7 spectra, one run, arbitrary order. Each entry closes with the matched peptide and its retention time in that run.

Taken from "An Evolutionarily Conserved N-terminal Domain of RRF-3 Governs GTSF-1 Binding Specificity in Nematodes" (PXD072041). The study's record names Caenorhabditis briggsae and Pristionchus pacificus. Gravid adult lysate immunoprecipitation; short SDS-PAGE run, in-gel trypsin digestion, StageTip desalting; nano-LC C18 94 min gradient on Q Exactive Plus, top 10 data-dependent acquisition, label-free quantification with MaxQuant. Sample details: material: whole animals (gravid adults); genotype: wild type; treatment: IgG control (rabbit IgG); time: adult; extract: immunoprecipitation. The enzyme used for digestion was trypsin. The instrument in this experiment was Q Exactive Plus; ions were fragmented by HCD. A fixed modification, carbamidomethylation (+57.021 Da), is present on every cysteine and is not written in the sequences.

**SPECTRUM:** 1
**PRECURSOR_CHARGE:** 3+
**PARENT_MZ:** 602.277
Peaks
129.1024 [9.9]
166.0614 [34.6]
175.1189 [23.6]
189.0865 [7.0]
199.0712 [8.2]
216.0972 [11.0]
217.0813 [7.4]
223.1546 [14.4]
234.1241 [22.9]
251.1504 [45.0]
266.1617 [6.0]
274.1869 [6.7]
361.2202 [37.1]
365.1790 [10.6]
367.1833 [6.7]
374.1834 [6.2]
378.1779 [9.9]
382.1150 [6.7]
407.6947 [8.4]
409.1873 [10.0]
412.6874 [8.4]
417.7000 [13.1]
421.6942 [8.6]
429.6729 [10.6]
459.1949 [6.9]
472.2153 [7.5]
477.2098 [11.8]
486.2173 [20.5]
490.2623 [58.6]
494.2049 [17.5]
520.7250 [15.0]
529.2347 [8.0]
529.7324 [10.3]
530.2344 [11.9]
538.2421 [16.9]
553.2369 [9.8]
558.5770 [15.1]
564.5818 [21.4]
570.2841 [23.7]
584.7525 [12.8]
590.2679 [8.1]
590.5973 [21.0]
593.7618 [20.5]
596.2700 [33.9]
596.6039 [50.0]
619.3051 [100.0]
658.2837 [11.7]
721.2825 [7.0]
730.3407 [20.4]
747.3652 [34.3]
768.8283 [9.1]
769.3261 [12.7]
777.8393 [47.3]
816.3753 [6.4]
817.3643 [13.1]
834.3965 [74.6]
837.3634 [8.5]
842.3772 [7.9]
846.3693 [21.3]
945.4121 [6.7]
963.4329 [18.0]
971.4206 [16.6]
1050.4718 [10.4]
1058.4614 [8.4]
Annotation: y1 175.1189 | y2 274.1869 | y3 361.2202 | y4 490.2623 | y5 619.3051 | y6 747.3652 | y6^2 374.1834 | y7 834.3965 | y7^2 417.7000 | y8 963.4329 | y9 1050.4718 | y13^2 777.8393 | y14^2 846.3693 | y14^3 564.5818 | b2 251.1504 | b6^2 378.1779 | b7 842.3772 | b7^2 421.6942 | b8 971.4206 | b8^2 486.2173 | b9 1058.4614 | b9^2 529.7324 | b10^2 593.7618 | b11^2 658.2837 | y6-NH3 730.3407 | y6-H2O^2 365.1790 | y7-NH3 817.3643 | y7-NH3^2 409.1873 | y13-H2O^2 768.8283 | y13-NH3^2 769.3261 | y14-H2O^2 837.3634 | b7-H2O^2 412.6874 | b8-H2O^2 477.2098 | b9-H2O^2 520.7250 | b10-H2O^2 584.7525 | a2 223.1546 | precursor-H2O^3 596.2700 | precursor-NH3^3 596.6039 | int. SE-CO 189.0865 | int. SE-H2O 199.0712 | int. SQ 216.0972 | int. SE 217.0813 | int. HK 266.1617 | b9^2 isotope 530.2344
Suggested sequence: IHKECSSESQEESVR [99%]
RT: 15.5 min

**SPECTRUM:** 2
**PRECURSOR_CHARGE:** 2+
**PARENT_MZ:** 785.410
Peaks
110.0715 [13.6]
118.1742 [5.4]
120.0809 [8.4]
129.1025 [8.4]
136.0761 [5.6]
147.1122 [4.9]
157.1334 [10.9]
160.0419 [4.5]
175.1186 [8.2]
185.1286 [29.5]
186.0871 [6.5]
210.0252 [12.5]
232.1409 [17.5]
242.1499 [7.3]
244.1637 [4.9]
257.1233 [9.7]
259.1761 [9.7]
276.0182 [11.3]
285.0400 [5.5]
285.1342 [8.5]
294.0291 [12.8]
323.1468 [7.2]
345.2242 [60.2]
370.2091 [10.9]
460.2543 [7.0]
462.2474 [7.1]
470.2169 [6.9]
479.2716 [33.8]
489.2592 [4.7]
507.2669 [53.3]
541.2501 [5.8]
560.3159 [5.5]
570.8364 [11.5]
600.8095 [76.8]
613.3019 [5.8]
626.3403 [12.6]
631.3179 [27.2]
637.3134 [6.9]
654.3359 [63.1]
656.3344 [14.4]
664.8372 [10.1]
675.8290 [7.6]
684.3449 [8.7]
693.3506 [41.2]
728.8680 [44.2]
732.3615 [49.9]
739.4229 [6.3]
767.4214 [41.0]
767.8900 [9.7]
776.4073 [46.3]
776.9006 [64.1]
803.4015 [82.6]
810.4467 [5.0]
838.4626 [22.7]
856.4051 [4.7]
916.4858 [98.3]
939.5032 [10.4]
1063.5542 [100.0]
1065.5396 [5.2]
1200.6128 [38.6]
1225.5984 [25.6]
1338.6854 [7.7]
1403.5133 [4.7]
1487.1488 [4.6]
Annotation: y1 175.1186 | y2 232.1409 | y3 345.2242 | y4 460.2543 | y6 631.3179 | y7 732.3615 | y8 803.4015 | y9 916.4858 | y10 1063.5542 | y11 1200.6128 | y11^2 600.8095 | y12^2 664.8372 | y13^2 693.3506 | y14^2 728.8680 | b2 185.1286 | b3 242.1499 | b4 370.2091 | b5 507.2669 | b6 654.3359 | b7 767.4214 | b8 838.4626 | b9 939.5032 | b12 1225.5984 | b12^2 613.3019 | b13 1338.6854 | y13-H2O^2 684.3449 | b5-H2O 489.2592 | b6-NH3 637.3134 | a2 157.1334 | a5 479.2716 | a6 626.3403 | a7 739.4229 | precursor-H2O^2 776.4073 | precursor-NH3^2 776.9006 | int. GQ 186.0871 | int. AGQ 257.1233 | int. HF 285.1342 | int. GQH 323.1468 | int. GQHF 470.2169 | Imm-H 110.0715 | Imm-F 120.0809
Suggested sequence: IAGQHFLATGNDIGR [99%]
RT: 57.0 min

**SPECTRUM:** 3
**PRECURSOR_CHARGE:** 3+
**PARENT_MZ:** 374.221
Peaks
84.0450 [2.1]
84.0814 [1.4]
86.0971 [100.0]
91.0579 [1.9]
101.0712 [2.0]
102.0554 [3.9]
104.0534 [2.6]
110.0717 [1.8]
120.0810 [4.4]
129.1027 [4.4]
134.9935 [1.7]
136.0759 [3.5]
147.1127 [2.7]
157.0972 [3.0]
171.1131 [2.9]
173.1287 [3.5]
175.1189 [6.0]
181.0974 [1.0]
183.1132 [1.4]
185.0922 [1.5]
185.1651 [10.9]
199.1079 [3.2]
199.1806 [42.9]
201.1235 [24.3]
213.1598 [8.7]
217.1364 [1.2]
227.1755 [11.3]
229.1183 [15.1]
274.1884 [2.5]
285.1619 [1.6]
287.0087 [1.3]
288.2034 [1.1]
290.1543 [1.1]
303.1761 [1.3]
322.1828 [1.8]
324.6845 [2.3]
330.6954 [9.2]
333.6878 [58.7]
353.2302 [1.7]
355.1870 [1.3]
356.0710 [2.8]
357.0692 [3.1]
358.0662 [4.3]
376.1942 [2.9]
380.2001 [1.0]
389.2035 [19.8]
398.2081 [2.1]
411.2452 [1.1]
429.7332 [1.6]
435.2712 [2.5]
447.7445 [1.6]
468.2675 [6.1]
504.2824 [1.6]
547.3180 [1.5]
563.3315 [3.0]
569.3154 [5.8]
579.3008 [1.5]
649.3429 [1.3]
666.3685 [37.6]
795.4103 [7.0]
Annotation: y1 175.1189 | y2 274.1884 | y3 411.2452 | y4 468.2675 | y5 569.3154 | y5^2 285.1619 | y6 666.3685 | y6^2 333.6878 | y7 795.4103 | y7^2 398.2081 | y8^2 447.7445 | y9^2 504.2824 | b2 227.1755 | y6-NH3 649.3429 | y6-H2O^2 324.6845 | y7-H2O^2 389.2035 | a2 199.1806 | int. PT-CO 171.1131 | int. PT-H2O 181.0974 | int. IV-CO 185.1651 | int. PT 199.1079 | int. VE-CO 201.1235 | int. IV 213.1598 | int. VE 229.1183 | Imm-E-H2O 84.0450 | Imm-L/I 86.0971 | Imm-E 102.0554 | Imm-H 110.0717
Suggested sequence: IIVEPTGHVR [99%]
RT: 39.4 min

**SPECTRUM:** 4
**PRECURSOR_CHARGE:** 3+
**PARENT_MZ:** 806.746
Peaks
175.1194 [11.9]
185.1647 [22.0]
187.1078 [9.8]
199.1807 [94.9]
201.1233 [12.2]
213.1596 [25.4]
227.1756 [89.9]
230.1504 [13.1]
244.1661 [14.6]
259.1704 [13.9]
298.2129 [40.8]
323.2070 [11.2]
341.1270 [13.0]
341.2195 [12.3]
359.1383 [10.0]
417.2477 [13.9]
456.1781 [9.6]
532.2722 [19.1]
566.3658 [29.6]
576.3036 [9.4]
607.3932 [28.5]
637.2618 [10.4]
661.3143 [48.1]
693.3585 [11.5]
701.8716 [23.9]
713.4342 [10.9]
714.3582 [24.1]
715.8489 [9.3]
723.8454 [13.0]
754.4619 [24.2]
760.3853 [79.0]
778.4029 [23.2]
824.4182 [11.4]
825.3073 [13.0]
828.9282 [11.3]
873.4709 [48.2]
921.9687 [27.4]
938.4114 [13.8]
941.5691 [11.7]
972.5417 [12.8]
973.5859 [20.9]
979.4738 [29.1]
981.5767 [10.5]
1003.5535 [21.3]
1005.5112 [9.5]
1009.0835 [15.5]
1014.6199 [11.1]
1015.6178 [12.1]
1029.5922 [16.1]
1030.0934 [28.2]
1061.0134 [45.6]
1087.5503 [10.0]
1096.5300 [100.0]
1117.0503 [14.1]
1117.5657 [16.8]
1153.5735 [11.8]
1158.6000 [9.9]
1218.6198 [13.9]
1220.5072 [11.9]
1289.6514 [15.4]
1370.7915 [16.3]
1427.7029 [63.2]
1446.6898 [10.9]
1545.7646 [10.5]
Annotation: y1 175.1194 | y3 417.2477 | y4 532.2722 | y5 661.3143 | y6 760.3853 | y7 873.4709 | y8 972.5417 | y10 1158.6000 | y13 1427.7029 | y13^2 714.3582 | y14^2 778.4029 | y15^2 828.9282 | y16^2 921.9687 | y17^2 979.4738 | y18^2 1061.0134 | y19^2 1096.5300 | b2 227.1756 | b3 298.2129 | b5 576.3036 | b13 1446.6898 | b13^2 723.8454 | b14 1545.7646 | a2 199.1807 | int. VI-CO 185.1647 | int. VI 213.1596 | int. TK 230.1504
Suggested sequence: LLAYDWTKPGDADVIVEDIER [99%]
RT: 87.3 min

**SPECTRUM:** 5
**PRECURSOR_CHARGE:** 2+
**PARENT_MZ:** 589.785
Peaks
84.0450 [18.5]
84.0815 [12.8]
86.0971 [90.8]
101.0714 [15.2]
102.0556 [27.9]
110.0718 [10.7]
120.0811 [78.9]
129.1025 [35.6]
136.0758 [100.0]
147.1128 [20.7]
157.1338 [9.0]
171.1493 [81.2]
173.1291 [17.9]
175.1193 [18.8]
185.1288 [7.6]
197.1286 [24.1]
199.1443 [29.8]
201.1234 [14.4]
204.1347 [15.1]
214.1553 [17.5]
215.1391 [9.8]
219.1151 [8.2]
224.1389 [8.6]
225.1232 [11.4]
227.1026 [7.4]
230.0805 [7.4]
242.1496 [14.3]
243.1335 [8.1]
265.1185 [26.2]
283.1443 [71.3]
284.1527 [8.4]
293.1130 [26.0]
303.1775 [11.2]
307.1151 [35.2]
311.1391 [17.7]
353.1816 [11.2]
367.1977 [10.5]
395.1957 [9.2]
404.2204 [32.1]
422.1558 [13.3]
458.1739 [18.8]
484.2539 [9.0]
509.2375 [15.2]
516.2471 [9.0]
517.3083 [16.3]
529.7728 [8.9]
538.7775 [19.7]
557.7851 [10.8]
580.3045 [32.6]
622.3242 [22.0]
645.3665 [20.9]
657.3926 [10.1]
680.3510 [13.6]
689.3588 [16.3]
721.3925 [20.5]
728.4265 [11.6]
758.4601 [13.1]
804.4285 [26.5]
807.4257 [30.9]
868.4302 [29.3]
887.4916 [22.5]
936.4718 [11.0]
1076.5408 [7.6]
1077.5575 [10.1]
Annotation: y1 147.1128 | y3 395.1957 | y4 509.2375 | y5 622.3242 | y6 721.3925 | y7 868.4302 | y8^2 516.2471 | b2 311.1391 | b3 458.1739 | y1-H2O 129.1025 | y6-CH4SO 657.3926 | y7-CH4SO 804.4285 | a2 283.1443 | precursor-CH4SO^2 557.7851 | Imm-K-NH3 84.0815 | Imm-L/I 86.0971 | Imm-F 120.0811 | Imm-Y 136.0758
Suggested sequence: FYM(+15.99)VLNTM(+15.99)K [99%]
Further peaks fit a co-eluting peptide: YEELQITAGR [z=2] - y1 175.1193 | b2 293.1130 | y3 303.1775 | b3 422.1558 | y5 517.3083 | y6 645.3665 | y8 887.4916
RT: 58.4 min

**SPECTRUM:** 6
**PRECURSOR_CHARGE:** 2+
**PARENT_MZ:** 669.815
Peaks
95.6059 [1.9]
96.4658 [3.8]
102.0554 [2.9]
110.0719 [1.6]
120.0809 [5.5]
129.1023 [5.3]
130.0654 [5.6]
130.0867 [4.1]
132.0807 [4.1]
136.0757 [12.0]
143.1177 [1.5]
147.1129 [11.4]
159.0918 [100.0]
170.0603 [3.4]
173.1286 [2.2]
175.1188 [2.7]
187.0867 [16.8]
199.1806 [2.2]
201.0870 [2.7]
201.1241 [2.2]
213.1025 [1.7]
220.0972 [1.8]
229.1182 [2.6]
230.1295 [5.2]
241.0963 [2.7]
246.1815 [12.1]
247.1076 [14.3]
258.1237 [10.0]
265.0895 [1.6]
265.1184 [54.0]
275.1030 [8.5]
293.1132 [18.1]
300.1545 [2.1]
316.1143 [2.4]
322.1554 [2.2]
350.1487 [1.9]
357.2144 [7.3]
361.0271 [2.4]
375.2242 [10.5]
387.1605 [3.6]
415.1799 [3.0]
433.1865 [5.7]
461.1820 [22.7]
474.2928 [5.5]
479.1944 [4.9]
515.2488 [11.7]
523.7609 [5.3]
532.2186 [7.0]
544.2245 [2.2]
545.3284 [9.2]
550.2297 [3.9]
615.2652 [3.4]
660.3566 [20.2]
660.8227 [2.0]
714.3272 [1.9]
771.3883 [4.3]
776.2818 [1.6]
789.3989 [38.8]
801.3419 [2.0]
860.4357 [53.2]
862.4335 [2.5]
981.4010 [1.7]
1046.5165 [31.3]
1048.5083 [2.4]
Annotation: y1 147.1129 | y2 246.1815 | y3 375.2242 | y4 474.2928 | y5 545.3284 | y6 660.3566 | y7 789.3989 | y8 860.4357 | y9 1046.5165 | y9^2 523.7609 | b2 293.1132 | b3 479.1944 | b4 550.2297 | y1-H2O 129.1023 | y1-NH3 130.0867 | y3-H2O 357.2144 | y7-H2O 771.3883 | y9-NH3^2 515.2488 | b2-H2O 275.1030 | b3-H2O 461.1820 | b4-H2O 532.2186 | b6-H2O 776.2818 | a1 102.0554 | a2 265.1184 | int. AE 201.0870 | int. VE-CO 201.1241 | int. VE 229.1182 | int. WA-CO 230.1295 | int. WA 258.1237 | int. AVE 300.1545 | int. AED 316.1143 | int. YW-CO 322.1554 | int. YW 350.1487 | int. EDAV 415.1799 | Imm-Y 136.0757 | Imm-W 159.0918
Suggested sequence: EYWAEDAVEVK [99%]
RT: 72.1 min

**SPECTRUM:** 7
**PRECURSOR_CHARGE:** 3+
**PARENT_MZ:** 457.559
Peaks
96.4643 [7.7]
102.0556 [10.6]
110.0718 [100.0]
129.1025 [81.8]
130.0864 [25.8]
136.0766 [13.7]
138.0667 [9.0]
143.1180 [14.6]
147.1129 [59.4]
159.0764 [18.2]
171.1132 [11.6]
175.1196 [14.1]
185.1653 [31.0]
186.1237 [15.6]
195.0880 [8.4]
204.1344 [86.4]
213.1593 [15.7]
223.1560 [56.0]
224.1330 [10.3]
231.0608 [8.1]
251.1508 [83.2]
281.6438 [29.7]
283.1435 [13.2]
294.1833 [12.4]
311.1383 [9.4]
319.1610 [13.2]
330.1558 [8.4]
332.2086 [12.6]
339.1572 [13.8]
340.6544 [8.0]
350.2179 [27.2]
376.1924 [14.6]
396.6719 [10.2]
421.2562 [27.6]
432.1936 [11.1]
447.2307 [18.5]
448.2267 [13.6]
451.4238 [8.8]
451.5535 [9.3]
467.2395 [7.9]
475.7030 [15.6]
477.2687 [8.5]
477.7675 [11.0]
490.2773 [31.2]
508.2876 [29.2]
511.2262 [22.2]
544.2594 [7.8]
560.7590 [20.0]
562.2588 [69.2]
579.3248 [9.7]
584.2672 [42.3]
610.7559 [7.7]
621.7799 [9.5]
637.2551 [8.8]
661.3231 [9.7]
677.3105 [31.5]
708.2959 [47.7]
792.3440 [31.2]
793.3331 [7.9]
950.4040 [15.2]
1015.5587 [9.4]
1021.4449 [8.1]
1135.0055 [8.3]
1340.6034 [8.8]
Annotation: y1 147.1129 | y2 204.1344 | y3 319.1610 | y4^2 224.1330 | y5^2 281.6438 | y6 677.3105 | y6^2 339.1572 | y7 792.3440 | y7^2 396.6719 | y8^2 432.1936 | y9 950.4040 | y9^2 475.7030 | y10 1021.4449 | y10^2 511.2262 | y11^2 560.7590 | b2 251.1508 | b3 350.2179 | b4 421.2562 | b5 508.2876 | b6 579.3248 | b11^2 584.2672 | y1-H2O 129.1025 | y1-NH3 130.0864 | y2-H2O 186.1237 | y6-H2O^2 330.1558 | b3-H2O 332.2086 | b5-H2O 490.2773 | a2 223.1560 | precursor-H2O^3 451.5535 | int. VA-CO 143.1180 | int. AS 159.0764 | int. VA 171.1132 | int. LV-CO 185.1653 | int. LV 213.1593 | int. DD 231.0608 | Imm-H 110.0718
Suggested sequence: HLVASADDDKDGK [99%]
RT: 15.1 min